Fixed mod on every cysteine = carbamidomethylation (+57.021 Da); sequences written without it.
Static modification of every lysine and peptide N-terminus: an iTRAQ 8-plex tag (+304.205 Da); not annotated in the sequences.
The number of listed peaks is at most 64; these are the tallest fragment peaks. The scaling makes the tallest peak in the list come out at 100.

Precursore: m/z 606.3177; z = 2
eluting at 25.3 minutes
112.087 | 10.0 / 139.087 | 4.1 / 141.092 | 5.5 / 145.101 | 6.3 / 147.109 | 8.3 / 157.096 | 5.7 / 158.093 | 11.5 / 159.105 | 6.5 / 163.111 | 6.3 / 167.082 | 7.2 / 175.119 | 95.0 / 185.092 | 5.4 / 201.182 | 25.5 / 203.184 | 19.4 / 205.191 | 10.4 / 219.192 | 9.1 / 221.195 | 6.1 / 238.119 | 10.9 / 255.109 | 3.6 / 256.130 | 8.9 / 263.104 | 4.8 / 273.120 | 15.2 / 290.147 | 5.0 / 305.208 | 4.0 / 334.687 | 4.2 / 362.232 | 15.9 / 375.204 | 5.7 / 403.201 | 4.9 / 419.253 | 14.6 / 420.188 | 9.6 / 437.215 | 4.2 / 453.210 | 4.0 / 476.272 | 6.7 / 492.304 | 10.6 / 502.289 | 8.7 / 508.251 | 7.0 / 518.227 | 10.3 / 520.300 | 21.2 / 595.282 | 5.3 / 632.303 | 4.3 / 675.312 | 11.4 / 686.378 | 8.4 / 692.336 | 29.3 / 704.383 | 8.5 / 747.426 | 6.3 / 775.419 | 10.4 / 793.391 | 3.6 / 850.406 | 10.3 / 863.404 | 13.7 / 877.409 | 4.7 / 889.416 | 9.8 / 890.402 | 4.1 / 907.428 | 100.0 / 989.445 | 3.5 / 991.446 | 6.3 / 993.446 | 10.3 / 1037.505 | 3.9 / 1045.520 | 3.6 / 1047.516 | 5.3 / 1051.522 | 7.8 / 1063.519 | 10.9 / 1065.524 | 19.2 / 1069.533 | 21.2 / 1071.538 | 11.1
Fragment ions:
175.119,y1
290.147,y2
437.215,y3
508.251,y4
595.282,y5
692.336,y6
793.391,y7
850.406,y8
362.232,b1
419.253,b2
520.300,b3
704.383,b5
775.419,b6
1037.505,b8
158.093,y1-NH3
273.120,y2-NH3
420.188,y3-NH3
675.312,y6-NH3
502.289,b3-H2O
686.378,b5-H2O
492.304,a3
747.426,a6
157.096,PS-CO internal
167.082,PS-H2O internal
185.092,PS internal
238.119,GTP-H2O internal
256.130,GTP internal
263.104,FD internal
518.227,PSAFD internal
112.087,imm R-NH3
Likeliest peptide: GGTPSAFDR (99%)
Mods: only the fixed ones; Theoretical neutral mass: 1210.6249 Da; Bond coverage: 8 of 8; Observed mass: 1210.621 Da; Residues whose order the peaks leave open: none

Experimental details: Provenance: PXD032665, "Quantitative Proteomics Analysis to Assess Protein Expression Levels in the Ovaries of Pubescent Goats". The biological source of the sample is Capra hircus. Conditions of this sample: strain: Anhui white goat; material: ovary; itraq mix: prepubertal and pubertal ovaries. The proteins had been digested by trypsin. The spectra were recorded on Q Exactive HF.